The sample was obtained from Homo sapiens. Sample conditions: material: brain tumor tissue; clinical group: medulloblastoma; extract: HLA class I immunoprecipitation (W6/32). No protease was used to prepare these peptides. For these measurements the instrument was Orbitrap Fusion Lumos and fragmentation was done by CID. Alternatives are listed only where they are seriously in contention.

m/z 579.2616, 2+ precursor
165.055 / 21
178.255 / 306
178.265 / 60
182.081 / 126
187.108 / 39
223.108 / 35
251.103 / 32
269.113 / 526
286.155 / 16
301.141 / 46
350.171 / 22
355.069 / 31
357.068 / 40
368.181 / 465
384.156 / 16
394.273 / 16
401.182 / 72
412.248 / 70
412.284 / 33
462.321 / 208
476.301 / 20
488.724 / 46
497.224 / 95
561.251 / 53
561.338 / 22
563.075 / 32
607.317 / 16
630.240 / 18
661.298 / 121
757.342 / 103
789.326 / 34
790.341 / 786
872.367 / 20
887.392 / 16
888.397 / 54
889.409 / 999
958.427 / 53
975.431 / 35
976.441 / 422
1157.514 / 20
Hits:
1. WVDPYEVSY	confident, 99%
Modifications: none | Chemical formula: C56H72N10O17 | Calculated mass: 1156.5077 Da | Explained intensity: 76% | Bonds covered: 6 of 8 | Stretches of unproven order: W1-V2, P4-Y5
Fragment matches: 182.081 y1 | 187.108 int(VS) | 251.103 y2-H2O | 269.113 y2 | 286.155 b2 | 350.171 y3-H2O | 368.181 y3 | 401.182 b3 | 497.224 y4 | 661.298 b5 | 757.342 y6 | 790.341 b6 | 872.367 y7 | 889.409 b7 | 958.427 b8-H2O | 976.441 b8 | 1157.514 precursor